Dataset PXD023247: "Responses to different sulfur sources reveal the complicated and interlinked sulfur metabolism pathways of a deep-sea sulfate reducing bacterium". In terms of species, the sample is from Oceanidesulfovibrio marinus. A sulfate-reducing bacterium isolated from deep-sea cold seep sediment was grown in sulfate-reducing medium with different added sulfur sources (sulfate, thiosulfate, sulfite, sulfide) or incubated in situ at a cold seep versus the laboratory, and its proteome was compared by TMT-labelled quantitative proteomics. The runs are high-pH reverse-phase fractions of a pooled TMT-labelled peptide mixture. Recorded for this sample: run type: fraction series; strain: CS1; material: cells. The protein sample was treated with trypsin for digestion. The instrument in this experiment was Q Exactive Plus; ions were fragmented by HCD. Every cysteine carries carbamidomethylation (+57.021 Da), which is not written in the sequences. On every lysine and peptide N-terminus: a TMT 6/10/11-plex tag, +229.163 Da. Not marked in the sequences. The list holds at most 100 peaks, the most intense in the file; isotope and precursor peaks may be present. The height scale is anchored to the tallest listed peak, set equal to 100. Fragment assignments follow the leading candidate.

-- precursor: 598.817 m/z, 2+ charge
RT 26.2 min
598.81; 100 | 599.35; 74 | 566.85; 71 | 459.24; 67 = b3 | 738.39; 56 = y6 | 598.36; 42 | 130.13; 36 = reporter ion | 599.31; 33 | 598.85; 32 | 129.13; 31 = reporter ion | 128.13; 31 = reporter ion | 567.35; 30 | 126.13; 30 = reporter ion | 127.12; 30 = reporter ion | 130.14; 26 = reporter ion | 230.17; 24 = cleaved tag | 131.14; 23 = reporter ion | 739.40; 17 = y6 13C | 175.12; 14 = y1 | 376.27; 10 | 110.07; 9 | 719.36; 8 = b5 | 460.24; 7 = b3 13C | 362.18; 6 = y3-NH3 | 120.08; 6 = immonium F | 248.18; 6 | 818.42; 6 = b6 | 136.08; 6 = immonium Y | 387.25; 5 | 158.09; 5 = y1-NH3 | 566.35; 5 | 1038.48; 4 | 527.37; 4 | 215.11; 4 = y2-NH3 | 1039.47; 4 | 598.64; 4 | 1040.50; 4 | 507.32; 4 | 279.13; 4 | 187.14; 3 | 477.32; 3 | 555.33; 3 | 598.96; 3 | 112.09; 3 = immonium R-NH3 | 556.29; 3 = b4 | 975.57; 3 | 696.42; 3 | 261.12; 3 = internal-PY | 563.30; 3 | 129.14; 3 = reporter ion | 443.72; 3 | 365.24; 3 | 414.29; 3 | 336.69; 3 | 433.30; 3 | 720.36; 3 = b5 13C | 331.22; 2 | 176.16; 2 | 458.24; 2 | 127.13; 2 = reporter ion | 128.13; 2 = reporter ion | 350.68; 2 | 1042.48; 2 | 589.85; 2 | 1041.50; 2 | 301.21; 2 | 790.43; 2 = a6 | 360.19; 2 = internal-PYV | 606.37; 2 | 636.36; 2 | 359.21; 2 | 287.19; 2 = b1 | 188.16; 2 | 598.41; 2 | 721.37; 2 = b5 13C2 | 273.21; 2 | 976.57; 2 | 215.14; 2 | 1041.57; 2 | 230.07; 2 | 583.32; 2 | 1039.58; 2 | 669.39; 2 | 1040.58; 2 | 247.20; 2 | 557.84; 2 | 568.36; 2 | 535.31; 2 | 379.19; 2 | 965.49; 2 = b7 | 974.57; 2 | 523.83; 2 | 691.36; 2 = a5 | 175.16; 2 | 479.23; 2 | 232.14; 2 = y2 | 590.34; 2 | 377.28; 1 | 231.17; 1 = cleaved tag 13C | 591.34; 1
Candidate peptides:
  GGDPYVFGR: firm, 99%
Elemental formula: C52[13C]4H82N13[15N]O15
Calculated monoisotopic mass: 1195.6189 Da
Cleavages seen: 7 of 8
Species: Oceanidesulfovibrio marinus
Observed mass: 1195.619 Da